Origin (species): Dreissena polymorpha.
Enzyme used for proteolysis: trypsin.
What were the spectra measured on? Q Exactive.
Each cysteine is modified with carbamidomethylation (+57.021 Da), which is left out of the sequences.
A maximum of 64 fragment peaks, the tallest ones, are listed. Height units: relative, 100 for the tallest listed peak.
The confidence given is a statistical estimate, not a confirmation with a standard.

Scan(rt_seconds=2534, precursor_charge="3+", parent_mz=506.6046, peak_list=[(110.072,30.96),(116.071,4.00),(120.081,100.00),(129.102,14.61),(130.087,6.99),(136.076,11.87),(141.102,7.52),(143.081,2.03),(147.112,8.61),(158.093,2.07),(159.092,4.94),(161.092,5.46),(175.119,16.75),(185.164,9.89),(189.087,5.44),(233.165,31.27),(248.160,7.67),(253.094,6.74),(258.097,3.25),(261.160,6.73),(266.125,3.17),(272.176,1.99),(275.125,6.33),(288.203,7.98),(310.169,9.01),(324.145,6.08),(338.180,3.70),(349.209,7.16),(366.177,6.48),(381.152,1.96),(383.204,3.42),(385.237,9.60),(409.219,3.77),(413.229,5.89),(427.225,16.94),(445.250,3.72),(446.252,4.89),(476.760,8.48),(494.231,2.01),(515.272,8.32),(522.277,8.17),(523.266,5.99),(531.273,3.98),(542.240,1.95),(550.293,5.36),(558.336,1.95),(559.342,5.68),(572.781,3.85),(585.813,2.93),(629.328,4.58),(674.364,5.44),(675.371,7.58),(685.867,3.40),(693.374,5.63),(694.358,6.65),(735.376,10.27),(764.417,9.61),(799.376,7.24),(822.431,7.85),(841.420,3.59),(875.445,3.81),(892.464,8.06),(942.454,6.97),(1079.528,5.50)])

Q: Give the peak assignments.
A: immonium F (120.081), a(2) (233.165), immonium H (110.072), y(1)-H2O (129.102), y(8) (764.417), y(1) (147.112), y(10)++ (515.272), y(9) (892.464), y(2) (248.160), y(7)-H2O (675.371), y(3) (349.209), y(1)-NH3 (130.087), int(DH) (253.094), b(2) (261.160), int(LDH) (366.177), y(7) (693.374), y(12)++ (629.328), y(2)-NH3++ (116.071), y(11)++ (572.781), y(9)-NH3 (875.445), y(13)++ (685.867), int(HQ) (266.125), int(DHQ) (381.152)

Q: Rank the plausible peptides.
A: FLLDHQASVSATTK (prob. 0.99)